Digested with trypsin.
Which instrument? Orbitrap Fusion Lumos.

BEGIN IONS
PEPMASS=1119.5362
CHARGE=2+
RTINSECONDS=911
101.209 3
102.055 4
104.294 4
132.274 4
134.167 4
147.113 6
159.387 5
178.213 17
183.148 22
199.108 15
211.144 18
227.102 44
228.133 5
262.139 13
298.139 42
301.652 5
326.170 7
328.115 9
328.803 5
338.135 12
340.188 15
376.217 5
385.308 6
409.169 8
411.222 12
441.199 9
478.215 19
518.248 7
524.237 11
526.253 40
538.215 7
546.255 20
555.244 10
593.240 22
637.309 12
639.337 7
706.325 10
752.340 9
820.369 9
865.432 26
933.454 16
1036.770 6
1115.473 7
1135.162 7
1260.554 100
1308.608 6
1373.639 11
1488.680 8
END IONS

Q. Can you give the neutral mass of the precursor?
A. 2237.058 Da, found by subtracting 1.00728 from the m/z and multiplying the difference by 2.

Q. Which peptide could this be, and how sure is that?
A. LPEPEALDLPDDLNLDSEDK [near certain]

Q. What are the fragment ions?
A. 1260.554 is y11, 227.102 is int. PE, 298.139 is int. PEA, 526.253 is int. PEALD, 865.432 is b8, 593.240 is y5, 183.148 is a2, 478.215 is y4, 211.144 is b2, 933.454 is y8, 340.188 is b3, 199.108 is int. PE-CO, 262.139 is y2, 411.222 is int. PEAL, 1373.639 is y12, 524.237 is int. PEPEA, 555.244 is int. PDDLN, 706.325 is y6, 328.115 is int. PDD, 441.199 is int. DLPD, 820.369 is y7, 1488.680 is y13, 326.170 is int. DLP, 639.337 is int. PEALDL, 147.113 is y1, 228.133 is int. LN, 102.055 is Imm-E